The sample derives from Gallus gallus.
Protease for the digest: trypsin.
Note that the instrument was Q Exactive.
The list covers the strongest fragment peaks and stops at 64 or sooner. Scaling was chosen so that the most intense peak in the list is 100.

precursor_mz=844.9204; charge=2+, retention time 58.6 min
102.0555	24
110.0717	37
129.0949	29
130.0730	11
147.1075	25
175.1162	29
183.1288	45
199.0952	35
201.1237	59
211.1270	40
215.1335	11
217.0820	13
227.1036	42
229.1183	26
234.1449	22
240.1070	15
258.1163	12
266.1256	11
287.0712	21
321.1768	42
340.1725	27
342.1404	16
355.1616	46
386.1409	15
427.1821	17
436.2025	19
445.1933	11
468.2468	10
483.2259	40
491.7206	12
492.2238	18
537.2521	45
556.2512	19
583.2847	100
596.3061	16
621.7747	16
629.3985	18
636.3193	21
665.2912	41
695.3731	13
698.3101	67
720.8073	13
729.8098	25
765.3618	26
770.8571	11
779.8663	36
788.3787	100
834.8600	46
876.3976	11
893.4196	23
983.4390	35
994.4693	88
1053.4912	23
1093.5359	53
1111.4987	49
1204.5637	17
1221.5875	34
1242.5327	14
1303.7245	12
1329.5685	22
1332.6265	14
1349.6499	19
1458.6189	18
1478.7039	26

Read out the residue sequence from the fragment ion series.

The precursor ion at m/z 844.9204 carries charge 2+, so its neutral mass is 1687.826 Da.

y series, read from the C-terminus, beginning at water plus a proton (19.018):
y2 234.1449: +215.1271 = possibly K + S
y3 321.1768: +87.0319 = S
y4 436.2025: +115.0257 = D
y5 537.2521: +101.0496 = T
y6 636.3193: +99.0672 = V
y7 765.3618: +129.0425 = E
y8 893.4196: +128.0578 = Q
y9 994.4693: +101.0497 = T
y10 1093.5359: +99.0666 = V
y11 1221.5875: +128.0516 = Q
y12 1349.6499: +128.0624 = Q
y13 1478.7039: +129.0540 = E
Final y -> MH+: 210.13 = possibly L/I + P

The b ladder begins at 1.007 (a proton) and is read from the N-terminus:
b 468.2468: +467.2395 = a gap, not read here
b 596.3061: +128.0593 = Q
b 695.3731: +99.0670 = V

Sequence with mass gaps: {210.13}EQQVTQEVTDS{215.1271}.

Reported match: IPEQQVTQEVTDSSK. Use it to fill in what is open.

IP weighs 210.137, for the gap of 210.13.
SK weighs 215.127, for the gap of 215.1271.
Its calculated mass is 1687.826 Da, and the precursor gives 1687.826.

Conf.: 0.99
Interpreted peaks: y2 (234.14), y3 (321.18), y4 (436.20), y5 (537.25), y6 (636.32), y7 (765.36), y8 (893.42), y9 (994.47), y10 (1093.54), y11 (1221.59), y12 (1349.65), y13 (1478.70), y14^2 (788.38), b4 (468.25), b5 (596.31), b6 (695.37), y8-NH3 (876.40), y11-NH3 (1204.56), y12-NH3 (1332.63), y14-NH3^2 (779.87), PEQ internal (355.16), EVTD internal (445.19), Imm-E (102.06)